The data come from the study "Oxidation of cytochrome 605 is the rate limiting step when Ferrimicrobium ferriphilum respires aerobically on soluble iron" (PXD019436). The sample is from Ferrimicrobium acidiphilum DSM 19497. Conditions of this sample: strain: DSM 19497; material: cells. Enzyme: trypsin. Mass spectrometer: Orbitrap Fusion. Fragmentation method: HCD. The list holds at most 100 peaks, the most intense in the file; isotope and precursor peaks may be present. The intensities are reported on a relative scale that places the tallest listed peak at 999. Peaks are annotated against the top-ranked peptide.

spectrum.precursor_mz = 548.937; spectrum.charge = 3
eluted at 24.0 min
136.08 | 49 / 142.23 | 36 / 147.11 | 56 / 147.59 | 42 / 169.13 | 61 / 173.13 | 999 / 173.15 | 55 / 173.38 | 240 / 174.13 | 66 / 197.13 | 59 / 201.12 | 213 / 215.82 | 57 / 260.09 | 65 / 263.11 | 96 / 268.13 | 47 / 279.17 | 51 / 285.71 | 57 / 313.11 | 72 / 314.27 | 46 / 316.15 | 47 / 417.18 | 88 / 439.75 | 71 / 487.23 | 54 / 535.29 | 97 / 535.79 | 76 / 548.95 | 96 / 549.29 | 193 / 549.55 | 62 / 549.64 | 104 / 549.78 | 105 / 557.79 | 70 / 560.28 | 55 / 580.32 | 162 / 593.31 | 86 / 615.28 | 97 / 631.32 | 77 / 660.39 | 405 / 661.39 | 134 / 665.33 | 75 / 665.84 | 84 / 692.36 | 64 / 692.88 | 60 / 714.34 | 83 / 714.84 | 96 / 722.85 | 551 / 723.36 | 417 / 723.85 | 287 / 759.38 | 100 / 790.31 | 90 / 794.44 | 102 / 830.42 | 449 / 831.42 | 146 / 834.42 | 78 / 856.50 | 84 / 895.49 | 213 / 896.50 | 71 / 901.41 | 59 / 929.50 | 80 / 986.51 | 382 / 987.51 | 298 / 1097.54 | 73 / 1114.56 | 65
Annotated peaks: 147.11 -> y1 +K, 560.28 -> y4 +EFH, 631.32 -> y5 +A, 759.38 -> y6 +Q, 830.42 -> y7 +A, 929.50 -> y8 +V, 986.51 -> y9 +G, 1114.56 -> y10 +Q, 557.79 -> y10^2, 593.31 -> y11^2 +A, 665.33 -> y13^2 +GS, 722.85 -> y14^2 +D, 201.12 -> b2 +TV, 316.15 -> b3 +D, 1097.54 -> y10-17, 714.34 -> y14-17^2, 173.13 -> a2, 260.09 -> int. DGS, 174.13 -> a2 M+1, 665.84 -> y13^2 M+1, 714.84 -> y14-17^2 M+1, 831.42 -> y7 M+1, 987.51 -> y9 M+1
ID: TVDGSAQGVAQAEFHK - 99%
Modifications: none; Elemental formula: C70H109N21O25; Cleavages seen: 11 of 15; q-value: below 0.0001; Protein: Peroxiredoxin OsmC (osmC, A0A0D8FQ95); Protein's organism: Ferrimicrobium acidiphilum; Measured neutral mass: 1643.789 Da